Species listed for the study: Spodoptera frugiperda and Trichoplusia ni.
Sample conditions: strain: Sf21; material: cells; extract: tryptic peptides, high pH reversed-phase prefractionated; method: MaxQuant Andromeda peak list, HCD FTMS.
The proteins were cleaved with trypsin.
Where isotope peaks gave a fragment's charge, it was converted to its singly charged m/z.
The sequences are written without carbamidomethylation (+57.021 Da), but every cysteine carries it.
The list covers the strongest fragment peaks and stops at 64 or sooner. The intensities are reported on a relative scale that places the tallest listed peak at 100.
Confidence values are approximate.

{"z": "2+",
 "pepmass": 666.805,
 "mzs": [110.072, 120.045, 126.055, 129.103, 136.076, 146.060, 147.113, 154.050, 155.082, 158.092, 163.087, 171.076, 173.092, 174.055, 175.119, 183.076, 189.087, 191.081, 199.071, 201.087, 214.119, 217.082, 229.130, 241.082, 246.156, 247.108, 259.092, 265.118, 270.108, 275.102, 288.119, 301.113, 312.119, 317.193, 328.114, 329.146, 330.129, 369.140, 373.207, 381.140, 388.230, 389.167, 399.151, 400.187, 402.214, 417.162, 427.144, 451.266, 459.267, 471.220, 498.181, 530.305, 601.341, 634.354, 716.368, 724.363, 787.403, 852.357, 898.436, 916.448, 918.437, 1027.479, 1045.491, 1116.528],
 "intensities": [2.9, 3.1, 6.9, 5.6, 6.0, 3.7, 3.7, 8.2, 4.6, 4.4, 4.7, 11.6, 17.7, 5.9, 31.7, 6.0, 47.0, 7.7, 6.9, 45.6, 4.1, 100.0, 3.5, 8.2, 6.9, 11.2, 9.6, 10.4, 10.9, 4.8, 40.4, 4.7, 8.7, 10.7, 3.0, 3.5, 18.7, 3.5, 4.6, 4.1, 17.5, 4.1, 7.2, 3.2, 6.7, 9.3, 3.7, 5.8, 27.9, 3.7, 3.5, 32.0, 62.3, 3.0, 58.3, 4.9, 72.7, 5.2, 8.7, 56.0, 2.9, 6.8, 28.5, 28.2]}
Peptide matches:
1. SEAEEADAAAAAAR	secure
Chemical formula: C52H85N17O24 | Monoisotopic mass: 1331.5953 Da | Backbone bonds with an ion: 12 of 13 | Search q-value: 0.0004 | Residues the ladder does not order: S1-E2
Annotation:
mz,ion
175.119,y1 +R
246.156,y2 +A
317.193,y3 +A
388.230,y4 +A
459.267,y5 +A
530.305,y6 +A
601.341,y7 +A
716.368,y8 +D
787.403,y9 +A
916.448,y10 +E
1045.491,y11 +E
1116.528,y12 +A
217.082,b2 +SE
288.119,b3 +A
417.162,b4 +E
158.092,y1-NH3
229.130,y2-NH3
898.436,y10-H2O
1027.479,y11-H2O
199.071,b2-H2O
270.108,b3-H2O
399.151,b4-H2O
189.087,a2
389.167,a4
173.092,internal EA-CO
183.076,internal EA-H2O
201.087,internal EA
214.119,internal AAA
241.082,internal EE-H2O
259.092,internal EE
312.119,internal EAE-H2O
329.146,internal ADAA
330.129,internal EAE